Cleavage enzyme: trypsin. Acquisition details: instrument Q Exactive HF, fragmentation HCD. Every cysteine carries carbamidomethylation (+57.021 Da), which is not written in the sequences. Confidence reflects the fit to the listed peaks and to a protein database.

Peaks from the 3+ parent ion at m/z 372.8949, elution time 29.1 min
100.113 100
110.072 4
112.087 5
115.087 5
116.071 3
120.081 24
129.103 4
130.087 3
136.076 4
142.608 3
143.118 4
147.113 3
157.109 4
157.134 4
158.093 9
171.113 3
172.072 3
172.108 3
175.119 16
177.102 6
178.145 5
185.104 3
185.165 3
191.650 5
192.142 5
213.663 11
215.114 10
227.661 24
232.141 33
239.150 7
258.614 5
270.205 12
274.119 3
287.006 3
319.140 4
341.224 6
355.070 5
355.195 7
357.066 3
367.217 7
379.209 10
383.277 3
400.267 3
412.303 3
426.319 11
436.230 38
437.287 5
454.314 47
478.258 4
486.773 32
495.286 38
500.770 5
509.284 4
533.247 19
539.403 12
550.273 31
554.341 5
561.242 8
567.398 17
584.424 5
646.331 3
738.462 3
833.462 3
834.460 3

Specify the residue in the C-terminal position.
The residue is arginine (R).

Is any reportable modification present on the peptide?
Modifications to report: none.

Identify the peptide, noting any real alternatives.
IRIAINGFGR
Confidence in the match: 99%

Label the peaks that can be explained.
y1 = 175.119 | y2 = 232.141 | y3 = 379.209 | y4 = 436.230 | y5 = 550.273 | b3 = 383.277 | b3++ = 192.142 | b4 = 454.314 | b4++ = 227.661 | b5 = 567.398 | b6++ = 341.224 | b7 = 738.462 | y1-H2O = 157.109 | y1-NH3 = 158.093 | y2-NH3 = 215.114 | y5-NH3 = 533.247 | y6-NH3 = 646.331 | b4-NH3 = 437.287 | a4 = 426.319 | a5 = 539.403 | precursor-NH3+++ = 367.217 | int. NG = 172.072 | int. NGF = 319.140 | imm(R-NH3) = 112.087 | imm(F) = 120.081

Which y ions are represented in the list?
y1, y2, y3, y4 and y5.

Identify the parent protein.
Glyceraldehyde-3-phosphate dehydrogenase 1 (TDH1, P00360, Saccharomyces cerevisiae), residues 2 to 11.

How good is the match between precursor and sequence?
Calc. m/z 372.8927, error +5.8 ppm.